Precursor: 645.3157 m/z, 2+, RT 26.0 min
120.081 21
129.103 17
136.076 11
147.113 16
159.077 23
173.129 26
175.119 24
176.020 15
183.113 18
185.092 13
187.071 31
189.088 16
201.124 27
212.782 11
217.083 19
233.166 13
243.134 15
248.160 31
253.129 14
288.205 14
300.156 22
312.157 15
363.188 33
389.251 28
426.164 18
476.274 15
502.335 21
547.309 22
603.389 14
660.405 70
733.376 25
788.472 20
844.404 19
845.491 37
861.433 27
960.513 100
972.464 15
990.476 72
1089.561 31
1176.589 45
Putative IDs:
  DAIEQE(+57.02)AIDTK 90%
PTMs: carbamidomethylation on E6
Elemental formula: C53H88N14O23
Calculated monoisotopic mass: 1288.6147 Da
Share of listed intensity explained: 36%
Cleavages seen: 9 of 10
Source protein: chitinase (chia.1, Q7ZVF1)
Protein's organism: Danio rerio
Observed mass: 1288.617 Da
Residues the ladder does not order: D1-A2
Annotated peaks:
120.081 21 unknown
129.103 17 y1-H2O
136.076 11 unknown
147.113 16 y1
159.077 23 a2
173.129 26 unknown
175.119 24 unknown
176.020 15 unknown
183.113 18 unknown
185.092 13 unknown
187.071 31 b2
189.088 16 unknown
201.124 27 unknown
212.782 11 unknown
217.083 19 unknown
233.166 13 unknown
243.134 15 unknown
248.160 31 y2
253.129 14 unknown
288.205 14 unknown
300.156 22 b3
312.157 15 unknown
363.188 33 y3
389.251 28 unknown
426.164 18 unknown
476.274 15 y4
502.335 21 unknown
547.309 22 y5
603.389 14 unknown
660.405 70 unknown
733.376 25 y6
788.472 20 unknown
844.404 19 y7-NH3
845.491 37 unknown
861.433 27 y7
960.513 100 unknown
972.464 15 y8-H2O
990.476 72 y8
1089.561 31 unknown
1176.589 45 unknown

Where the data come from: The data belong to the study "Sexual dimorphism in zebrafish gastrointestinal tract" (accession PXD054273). Sample species: Danio rerio. Conditions of this sample: material: gastrointestinal tract. Proteolytic enzyme: trypsin. Spectra were recorded on Q Exactive HF using HCD fragmentation.